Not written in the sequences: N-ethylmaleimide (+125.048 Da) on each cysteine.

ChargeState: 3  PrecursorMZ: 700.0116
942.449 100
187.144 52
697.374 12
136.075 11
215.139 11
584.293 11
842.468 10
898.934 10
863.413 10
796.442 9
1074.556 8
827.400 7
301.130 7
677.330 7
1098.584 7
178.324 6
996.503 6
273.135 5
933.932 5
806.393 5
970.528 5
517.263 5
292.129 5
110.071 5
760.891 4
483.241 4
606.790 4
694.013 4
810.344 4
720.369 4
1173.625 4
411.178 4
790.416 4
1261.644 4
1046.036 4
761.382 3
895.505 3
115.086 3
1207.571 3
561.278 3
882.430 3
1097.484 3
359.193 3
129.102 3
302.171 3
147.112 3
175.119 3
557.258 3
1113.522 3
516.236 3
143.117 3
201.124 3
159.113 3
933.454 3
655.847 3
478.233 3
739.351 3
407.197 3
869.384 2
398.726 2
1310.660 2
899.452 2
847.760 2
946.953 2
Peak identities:
110.071 → H immonium
129.102 → y1-H2O+
147.112 → y1+
187.144 → a2+
201.124 → IS internal
215.139 → b2+
302.171 → b3+
407.197 → y3+
478.233 → y4+
655.847 → y12++
677.330 → y6+
694.013 → parent-H2O+++
720.369 → y13++
790.416 → y7+
806.393 → y15++
863.413 → y16++
898.934 → y17++
933.932 → y18-NH3++
942.449 → y18++
1074.556 → y10+
1173.625 → y11+
Hits:
1. TISANGDEHVGNLIAQAMEK	firm
Theoretical neutral mass: 2097.0161 Da
Neutral mass: 2097.013 Da
Order taken from the database: T1-I2, G6-D7, G11-L13, A15-Q16, M18-E19

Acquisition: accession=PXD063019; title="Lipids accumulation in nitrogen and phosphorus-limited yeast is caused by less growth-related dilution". Organisms in this study: Yarrowia lipolytica and Rhodotorula toruloides. Conditions of this sample: strain: IFO0880; material: cells; method: label-free data-dependent acquisition, Orbitrap Fusion Lumos. The digest was prepared with trypsin. The spectra were recorded with HCD fragmentation.